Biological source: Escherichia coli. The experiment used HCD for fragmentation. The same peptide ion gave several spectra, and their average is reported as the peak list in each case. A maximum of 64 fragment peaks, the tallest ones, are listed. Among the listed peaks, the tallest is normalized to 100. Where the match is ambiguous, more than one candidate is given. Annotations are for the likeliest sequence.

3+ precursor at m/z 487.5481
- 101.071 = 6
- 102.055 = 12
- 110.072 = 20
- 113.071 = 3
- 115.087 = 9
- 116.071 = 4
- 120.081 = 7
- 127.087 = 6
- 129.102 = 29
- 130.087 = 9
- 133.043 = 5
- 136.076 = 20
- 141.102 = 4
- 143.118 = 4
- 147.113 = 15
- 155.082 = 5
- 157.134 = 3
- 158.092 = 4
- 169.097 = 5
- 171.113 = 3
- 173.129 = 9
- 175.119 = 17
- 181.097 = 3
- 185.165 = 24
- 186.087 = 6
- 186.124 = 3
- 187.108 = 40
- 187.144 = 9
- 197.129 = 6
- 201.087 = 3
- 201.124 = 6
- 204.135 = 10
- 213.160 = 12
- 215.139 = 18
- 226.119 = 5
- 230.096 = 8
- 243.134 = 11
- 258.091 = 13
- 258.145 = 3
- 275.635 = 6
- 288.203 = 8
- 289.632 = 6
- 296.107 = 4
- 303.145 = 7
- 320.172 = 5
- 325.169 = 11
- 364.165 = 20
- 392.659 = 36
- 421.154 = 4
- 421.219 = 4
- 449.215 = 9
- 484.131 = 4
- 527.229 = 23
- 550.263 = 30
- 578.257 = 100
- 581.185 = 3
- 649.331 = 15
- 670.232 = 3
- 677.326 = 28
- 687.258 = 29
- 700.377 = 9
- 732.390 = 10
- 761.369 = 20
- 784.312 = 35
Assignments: 147.113 y1 +K, 204.135 y2 +G, 364.165 y3 +C(cam), 527.229 y4 +Y, 687.258 y5 +C(cam), 784.312 y6 +P, 392.659 y6(2+), 320.172 b2 +YR, 449.215 b3 +E, 578.257 b4 +E, 289.632 b4(2+), 677.326 b5 +V, 129.102 y1-H2O, 130.087 y1-NH3, 186.124 y2-H2O, 187.108 y2-NH3, 670.232 y5-NH3, 303.145 b2-NH3, 421.219 a3, 550.263 a4, 649.331 a5, 197.129 int(VP), 230.096 int(PC(cam)-CO), 258.091 int(PC(cam)), 421.154 int(PC(cam)Y), 484.131 int(C(cam)YC(cam)), 581.185 int(PC(cam)YC(cam)), 102.055 immonium E, 133.043 immonium C(cam), 136.076 immonium Y
Possible identities:
1. YREEVPC(cam)YC(cam)GK (99%)
Molecular formula: C62H93N17O20S2 | Calculated mass: 1459.6224 Da | From protein: Fructokinase (mak, P23917) | Location: 170-180 | Protein's organism: Escherichia coli | Order not fixed by the main ion series: Y1-R2